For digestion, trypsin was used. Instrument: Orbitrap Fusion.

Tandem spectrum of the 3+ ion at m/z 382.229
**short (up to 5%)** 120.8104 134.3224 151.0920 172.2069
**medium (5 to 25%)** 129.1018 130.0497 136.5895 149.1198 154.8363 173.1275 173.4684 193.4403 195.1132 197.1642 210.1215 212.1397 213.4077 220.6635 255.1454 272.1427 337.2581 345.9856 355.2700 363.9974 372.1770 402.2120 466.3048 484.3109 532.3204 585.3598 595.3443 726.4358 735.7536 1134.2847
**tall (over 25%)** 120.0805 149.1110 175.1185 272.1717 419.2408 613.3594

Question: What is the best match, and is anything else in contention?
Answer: KLLEEIFPR (99%)

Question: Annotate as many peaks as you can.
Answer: imm. F = 120.08, y2++ = 136.59, y1 = 175.12, y3++ = 210.12, y2-NH3 = 255.15, y2 = 272.17, b3-H2O = 337.26, b3 = 355.27, internal LEE = 372.18, y3-NH3 = 402.21, y3 = 419.24, b4-H2O = 466.30, b4 = 484.31, y4 = 532.32, a5 = 585.36, b5-H2O = 595.34, b5 = 613.36, b6 = 726.44